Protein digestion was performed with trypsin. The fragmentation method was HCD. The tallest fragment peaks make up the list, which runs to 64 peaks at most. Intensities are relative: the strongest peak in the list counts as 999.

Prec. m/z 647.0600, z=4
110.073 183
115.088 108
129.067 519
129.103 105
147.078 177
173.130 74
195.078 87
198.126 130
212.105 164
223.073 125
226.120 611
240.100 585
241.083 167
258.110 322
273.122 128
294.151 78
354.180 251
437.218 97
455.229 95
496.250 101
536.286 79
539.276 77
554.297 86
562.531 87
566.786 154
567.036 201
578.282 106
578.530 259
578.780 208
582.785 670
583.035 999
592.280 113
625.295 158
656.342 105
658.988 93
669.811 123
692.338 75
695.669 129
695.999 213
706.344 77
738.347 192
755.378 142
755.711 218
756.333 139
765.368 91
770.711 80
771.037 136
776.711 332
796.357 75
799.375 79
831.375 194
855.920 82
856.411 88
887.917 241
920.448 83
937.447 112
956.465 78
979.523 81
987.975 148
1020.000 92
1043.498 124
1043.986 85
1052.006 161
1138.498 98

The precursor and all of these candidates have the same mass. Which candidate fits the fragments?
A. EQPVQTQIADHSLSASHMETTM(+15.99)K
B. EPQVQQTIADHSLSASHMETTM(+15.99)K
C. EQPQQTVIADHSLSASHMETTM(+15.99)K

C fits best.

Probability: 0.99
Assigned peaks:
* 110.073 = Imm-H
* 129.103 = y1-H2O
* 240.100 = b2-H2O
* 241.083 = b2-NH3
* 258.110 = b2
* 294.151 = y2
* 354.180 = int. QPQ
* 437.218 = int. IADH
* 455.229 = int. PQQT
* 496.250 = y4
* 554.297 = int. PQQTV
* 582.785 = y21++++
* 583.035 = y21++++ M+1
* 592.280 = y16+++
* 625.295 = y5
* 658.988 = y18+++
* 669.811 = y12++
* 692.338 = y6-CH4SO
* 706.344 = y13-CH4SO++
* 738.347 = y13++
* 756.333 = y6
* 776.711 = y21+++
* 799.375 = y15-CH4SO++
* 831.375 = y15++
* 855.920 = y16-CH4SO++
* 887.917 = y16++
* 937.447 = y17++
* 987.975 = y18++
* 1020.000 = y19-CH4SO++
* 1043.498 = y19-NH3++
* 1052.006 = y19++
* 1138.498 = y10